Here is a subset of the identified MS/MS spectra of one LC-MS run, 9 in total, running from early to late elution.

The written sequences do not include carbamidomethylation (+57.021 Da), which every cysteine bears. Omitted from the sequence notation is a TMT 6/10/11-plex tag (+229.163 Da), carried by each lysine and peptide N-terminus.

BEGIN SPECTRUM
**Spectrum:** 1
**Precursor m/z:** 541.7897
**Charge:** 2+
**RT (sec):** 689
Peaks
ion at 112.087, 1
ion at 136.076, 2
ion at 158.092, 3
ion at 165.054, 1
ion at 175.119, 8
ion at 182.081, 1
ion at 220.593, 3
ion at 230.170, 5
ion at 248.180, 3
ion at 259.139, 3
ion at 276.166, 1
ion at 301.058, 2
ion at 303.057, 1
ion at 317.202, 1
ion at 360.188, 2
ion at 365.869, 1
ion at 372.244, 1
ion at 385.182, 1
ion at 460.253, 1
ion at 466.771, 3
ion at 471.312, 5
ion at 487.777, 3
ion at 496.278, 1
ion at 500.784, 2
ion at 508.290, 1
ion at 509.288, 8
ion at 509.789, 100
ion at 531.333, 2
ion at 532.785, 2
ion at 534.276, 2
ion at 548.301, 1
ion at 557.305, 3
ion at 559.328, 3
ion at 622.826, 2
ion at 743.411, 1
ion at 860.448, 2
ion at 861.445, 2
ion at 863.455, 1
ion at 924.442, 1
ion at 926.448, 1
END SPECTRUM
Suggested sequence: SLEM[+15.9949]TTR (good, 90%)
Modifications: oxidation on M4
Mass error: +0.7 ppm
Intensity explained: 70%
Protein match: Queuine tRNA-ribosyltransferase (tgt, A0A6P1ZJT7)
Annotation: imm(R-NH3) (112.087); y1-NH3 (158.092); y1 (175.119); tag ion (230.170); y2-NH3 (259.139); y2 (276.166); b1 (317.202); y3-NH3 (360.188); y4-CH4SO (460.253); prec-CH4SO++ (509.789); a3 (531.333); prec-H2O++ (532.785); b3 (559.328); b5-CH4SO (743.411)

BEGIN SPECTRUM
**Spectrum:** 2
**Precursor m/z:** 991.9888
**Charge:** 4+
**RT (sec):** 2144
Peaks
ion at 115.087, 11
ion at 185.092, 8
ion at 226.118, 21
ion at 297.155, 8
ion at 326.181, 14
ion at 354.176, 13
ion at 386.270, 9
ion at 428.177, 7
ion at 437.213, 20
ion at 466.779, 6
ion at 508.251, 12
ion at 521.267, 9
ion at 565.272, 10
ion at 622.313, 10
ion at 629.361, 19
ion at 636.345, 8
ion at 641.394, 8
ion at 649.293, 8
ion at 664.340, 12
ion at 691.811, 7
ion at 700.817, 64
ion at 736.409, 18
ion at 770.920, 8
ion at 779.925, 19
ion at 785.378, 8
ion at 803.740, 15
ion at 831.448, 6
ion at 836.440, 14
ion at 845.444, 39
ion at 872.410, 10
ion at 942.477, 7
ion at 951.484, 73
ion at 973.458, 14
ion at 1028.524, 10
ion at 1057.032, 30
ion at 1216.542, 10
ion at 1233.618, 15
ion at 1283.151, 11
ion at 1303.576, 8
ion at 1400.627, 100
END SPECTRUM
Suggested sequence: RPGTPPPPIDVDSMPDPGGPQAGVPSGGETSYTGTTSR (firm, 99%)
Modifications: only the fixed ones
Mass error: +3.8 ppm
Intensity explained: 88%
Annotation: internal-PS (185.092); internal-PQ (226.118); internal-PQA (297.155); internal-GPQA (354.176); b1 (386.270); internal-PSGGE (428.177); internal-PGGPQ (437.213); b7++ (466.779); internal-PGGPQA (508.251); y5 (521.267); y6 (622.313); b10++ (629.361); b4 (641.394); y14-H2O++ (691.811); y14++ (700.817); b12++ (736.409); b13-H2O++ (770.920); b13++ (779.925); y7 (785.378); b14-H2O++ (836.440); b14++ (845.444); y8 (872.410); b16-H2O++ (942.477); b16++ (951.484); y9 (973.458); b18++ (1028.524); b19++ (1057.032); y12 (1216.542); b23++ (1233.618); b24++ (1283.151); y13 (1303.576); y14 (1400.627)

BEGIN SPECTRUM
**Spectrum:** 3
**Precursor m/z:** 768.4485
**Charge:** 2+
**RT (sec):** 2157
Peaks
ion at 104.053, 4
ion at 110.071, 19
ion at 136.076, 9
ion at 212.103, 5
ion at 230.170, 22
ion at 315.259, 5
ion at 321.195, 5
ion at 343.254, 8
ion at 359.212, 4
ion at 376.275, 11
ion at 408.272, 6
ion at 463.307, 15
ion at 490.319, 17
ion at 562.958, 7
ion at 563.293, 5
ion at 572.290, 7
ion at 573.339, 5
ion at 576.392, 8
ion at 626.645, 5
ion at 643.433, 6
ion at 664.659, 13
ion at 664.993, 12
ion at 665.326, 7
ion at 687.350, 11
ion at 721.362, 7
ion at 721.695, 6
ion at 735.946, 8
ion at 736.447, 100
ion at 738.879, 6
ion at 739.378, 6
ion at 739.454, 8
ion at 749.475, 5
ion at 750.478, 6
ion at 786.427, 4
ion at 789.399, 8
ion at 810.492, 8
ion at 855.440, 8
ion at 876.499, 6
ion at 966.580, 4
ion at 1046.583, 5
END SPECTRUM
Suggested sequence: LM[+15.9949]AVSLADGGK (good, 90%)
Modifications: oxidation on M2
Mass error: +1.9 ppm
Intensity explained: 43%
Protein match: Phosphoheptose isomerase (gmhA, A0A6P1ZGZ7)
Annotation: imm(M) (104.053); tag ion (230.170); a1 (315.259); b1 (343.254); y1 (376.275); y3 (490.319); prec-CH4SO++ (736.447); y7 (876.499); b8 (1046.583)

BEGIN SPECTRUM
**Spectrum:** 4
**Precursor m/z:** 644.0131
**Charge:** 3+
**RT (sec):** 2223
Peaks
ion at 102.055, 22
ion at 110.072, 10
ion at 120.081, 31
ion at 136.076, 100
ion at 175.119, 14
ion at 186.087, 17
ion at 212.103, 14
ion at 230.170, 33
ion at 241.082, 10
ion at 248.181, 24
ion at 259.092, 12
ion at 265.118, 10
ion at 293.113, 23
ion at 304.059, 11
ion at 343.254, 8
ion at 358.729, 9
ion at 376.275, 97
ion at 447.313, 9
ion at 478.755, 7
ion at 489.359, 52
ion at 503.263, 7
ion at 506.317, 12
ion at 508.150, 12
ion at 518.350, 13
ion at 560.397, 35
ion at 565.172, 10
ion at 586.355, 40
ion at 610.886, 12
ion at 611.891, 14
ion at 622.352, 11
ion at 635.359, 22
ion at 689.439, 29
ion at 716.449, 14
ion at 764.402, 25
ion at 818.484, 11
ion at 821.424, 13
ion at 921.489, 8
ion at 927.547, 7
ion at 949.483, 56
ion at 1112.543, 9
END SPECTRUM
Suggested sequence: LYEEGQYEEALK (firm, 99%)
Modifications: only the fixed ones
Mass error: +1.9 ppm
Intensity explained: 69%
Annotation: imm(E) (102.055); imm(Y) (136.076); internal-GQ (186.087); tag ion (230.170); internal-EE-H2O (241.082); internal-EE (259.092); internal-YE-CO (265.118); internal-YE (293.113); b1 (343.254); y1 (376.275); y2 (489.359); b2 (506.317); y3 (560.397); b3 (635.359); y4 (689.439); b4 (764.402); y5 (818.484); b5 (821.424); a6 (921.489); b6 (949.483); b7 (1112.543)

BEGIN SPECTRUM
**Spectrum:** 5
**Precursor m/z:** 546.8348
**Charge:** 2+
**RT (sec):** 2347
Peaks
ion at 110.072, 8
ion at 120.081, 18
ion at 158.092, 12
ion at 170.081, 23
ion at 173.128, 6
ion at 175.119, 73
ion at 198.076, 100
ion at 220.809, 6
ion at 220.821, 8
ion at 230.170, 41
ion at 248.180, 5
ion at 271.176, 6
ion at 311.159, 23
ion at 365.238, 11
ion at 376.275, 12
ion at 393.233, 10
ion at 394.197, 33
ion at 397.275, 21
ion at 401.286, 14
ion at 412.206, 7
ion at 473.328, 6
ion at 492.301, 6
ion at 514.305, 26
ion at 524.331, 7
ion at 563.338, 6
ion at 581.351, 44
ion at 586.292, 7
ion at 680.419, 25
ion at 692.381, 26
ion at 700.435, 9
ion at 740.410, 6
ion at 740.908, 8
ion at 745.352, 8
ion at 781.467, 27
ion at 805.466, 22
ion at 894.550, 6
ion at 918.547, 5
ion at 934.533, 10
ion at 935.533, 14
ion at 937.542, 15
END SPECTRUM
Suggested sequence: YVAELLR (firm, 99%)
Modifications: only the fixed ones
Mass error: +0.8 ppm
Intensity explained: 34%
Annotation: y1-NH3 (158.092); y1 (175.119); tag ion (230.170); y2-NH3 (271.176); a1 (365.238); b1 (393.233); y3 (401.286); b2 (492.301); b3 (563.338); b4 (692.381); y6 (700.435); b5 (805.466); b6 (918.547)

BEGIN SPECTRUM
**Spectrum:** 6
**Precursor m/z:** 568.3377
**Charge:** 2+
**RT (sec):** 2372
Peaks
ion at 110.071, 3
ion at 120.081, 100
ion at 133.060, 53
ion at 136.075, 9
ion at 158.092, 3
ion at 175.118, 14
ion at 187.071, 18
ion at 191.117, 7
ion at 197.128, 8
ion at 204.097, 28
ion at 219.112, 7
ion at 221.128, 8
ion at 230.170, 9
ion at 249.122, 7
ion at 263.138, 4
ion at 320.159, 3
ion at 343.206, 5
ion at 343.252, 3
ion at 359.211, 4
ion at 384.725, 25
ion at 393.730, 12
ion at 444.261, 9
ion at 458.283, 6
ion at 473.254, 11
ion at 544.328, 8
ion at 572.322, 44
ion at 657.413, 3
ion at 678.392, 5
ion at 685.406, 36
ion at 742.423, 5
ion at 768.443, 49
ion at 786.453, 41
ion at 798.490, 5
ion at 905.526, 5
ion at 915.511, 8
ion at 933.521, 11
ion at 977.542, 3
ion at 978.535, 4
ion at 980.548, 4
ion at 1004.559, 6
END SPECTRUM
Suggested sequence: LDINLYR (good, 85%)
Modifications: only the fixed ones
Mass error: +0.7 ppm
Intensity explained: 15%
Protein match: Bifunctional protein PyrR (pyrR, A0A6P1ZJS2)
Annotation: imm(Y) (136.075); y1-NH3 (158.092); y1 (175.118); tag ion (230.170); b1 (343.252); b2 (458.283); a4 (657.413); y5 (678.392); b4 (685.406); b5 (798.490)

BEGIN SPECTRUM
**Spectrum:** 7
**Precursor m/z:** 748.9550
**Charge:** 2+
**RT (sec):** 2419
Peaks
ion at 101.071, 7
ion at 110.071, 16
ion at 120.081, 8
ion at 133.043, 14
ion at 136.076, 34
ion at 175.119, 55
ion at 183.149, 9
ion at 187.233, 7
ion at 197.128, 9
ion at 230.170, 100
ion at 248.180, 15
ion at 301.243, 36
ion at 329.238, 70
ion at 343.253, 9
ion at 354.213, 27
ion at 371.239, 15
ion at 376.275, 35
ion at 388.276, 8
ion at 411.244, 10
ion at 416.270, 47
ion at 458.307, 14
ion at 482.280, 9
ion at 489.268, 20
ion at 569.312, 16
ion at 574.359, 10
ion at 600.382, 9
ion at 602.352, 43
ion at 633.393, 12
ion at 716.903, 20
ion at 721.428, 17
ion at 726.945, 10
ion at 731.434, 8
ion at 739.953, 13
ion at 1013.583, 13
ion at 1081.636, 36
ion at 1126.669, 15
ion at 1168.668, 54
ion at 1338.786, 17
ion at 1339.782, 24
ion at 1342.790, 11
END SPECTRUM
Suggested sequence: VSPASLTQIPVR (good, 90%)
Modifications: only the fixed ones
Mass error: +2.0 ppm
Intensity explained: 56%
Annotation: imm(Q) (101.071); y1 (175.119); internal-PV (197.128); tag ion (230.170); a1 (301.243); b1 (329.238); y3-NH3 (354.213); y3 (371.239); a2 (388.276); b2 (416.270); prec-H2O++ (739.953); b8 (1013.583); y10 (1081.636); b9 (1126.669); y11 (1168.668)

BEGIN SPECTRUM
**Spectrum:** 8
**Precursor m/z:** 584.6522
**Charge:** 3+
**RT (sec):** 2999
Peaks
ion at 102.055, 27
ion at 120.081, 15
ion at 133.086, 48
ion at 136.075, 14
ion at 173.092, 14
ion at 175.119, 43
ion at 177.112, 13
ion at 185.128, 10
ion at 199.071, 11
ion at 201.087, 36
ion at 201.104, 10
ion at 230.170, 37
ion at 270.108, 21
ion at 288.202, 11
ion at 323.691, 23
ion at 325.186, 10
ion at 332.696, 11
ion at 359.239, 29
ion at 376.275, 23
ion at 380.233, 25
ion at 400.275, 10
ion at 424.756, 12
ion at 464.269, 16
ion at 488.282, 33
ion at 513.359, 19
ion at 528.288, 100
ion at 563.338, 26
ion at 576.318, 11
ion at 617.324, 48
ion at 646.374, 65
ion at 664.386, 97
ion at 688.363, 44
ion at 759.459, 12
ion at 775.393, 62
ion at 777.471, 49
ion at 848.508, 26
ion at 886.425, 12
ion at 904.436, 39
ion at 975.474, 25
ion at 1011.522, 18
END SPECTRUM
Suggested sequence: FSVTLAESAEEALR (firm, 99%)
Modifications: only the fixed ones
Mass error: +2.5 ppm
Intensity explained: 67%
Annotation: imm(E) (102.055); imm(F) (120.081); internal-AE-CO (173.092); y1 (175.119); internal-LA (185.128); internal-AE (201.087); tag ion (230.170); y2 (288.202); y3 (359.239); b2 (464.269); y4 (488.282); b3 (563.338); y5 (617.324); b4-H2O (646.374); b4 (664.386); y6 (688.363); b5-H2O (759.459); y7 (775.393); b5 (777.471); b6 (848.508); y8-H2O (886.425); y8 (904.436); y9 (975.474)

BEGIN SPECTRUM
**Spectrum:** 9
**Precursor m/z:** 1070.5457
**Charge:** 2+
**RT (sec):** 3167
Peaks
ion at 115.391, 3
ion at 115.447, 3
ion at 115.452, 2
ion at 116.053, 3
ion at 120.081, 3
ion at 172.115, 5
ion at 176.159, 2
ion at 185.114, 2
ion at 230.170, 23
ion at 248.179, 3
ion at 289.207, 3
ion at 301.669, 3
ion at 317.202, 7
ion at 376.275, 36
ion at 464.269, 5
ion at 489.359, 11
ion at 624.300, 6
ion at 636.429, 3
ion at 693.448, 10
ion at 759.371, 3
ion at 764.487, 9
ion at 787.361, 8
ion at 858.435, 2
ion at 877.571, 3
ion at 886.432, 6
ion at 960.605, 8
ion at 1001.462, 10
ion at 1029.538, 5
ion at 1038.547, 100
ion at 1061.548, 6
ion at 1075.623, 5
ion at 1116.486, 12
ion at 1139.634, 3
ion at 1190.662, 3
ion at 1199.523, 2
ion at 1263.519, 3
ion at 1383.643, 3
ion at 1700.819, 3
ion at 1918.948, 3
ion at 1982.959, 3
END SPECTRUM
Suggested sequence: SFCYVDDM[+15.9949]IAGFIK (firm, 99%)
Modifications: oxidation on M8
Mass error: -0.8 ppm
Intensity explained: 87%
Protein match: UDP-glucuronate decarboxylase (DQK91_06120, A0A6P1ZI53)
Annotation: imm(F) (120.081); tag ion (230.170); a1 (289.207); b1 (317.202); y1 (376.275); b2 (464.269); y2 (489.359); b3 (624.300); y3 (636.429); y4 (693.448); a4 (759.371); y5 (764.487); b4 (787.361); a5 (858.435); y6 (877.571); b5 (886.432); y7-CH4SO (960.605); b6 (1001.462); prec-CH4SO++ (1038.547); prec-H2O++ (1061.548); b7 (1116.486); y8 (1139.634); y9-CH4SO (1190.662); b8-CH4SO (1199.523); b8 (1263.519); b10-CH4SO (1383.643); b13-CH4SO (1700.819)

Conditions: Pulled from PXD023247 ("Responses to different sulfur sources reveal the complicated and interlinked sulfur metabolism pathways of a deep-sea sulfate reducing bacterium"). The biological source of the sample is Oceanidesulfovibrio marinus. Conditions of this sample: run type: fraction series; strain: CS1; material: cells. Proteins were subjected to digestion with trypsin. Precursors were fragmented using HCD; instrument: Q Exactive Plus.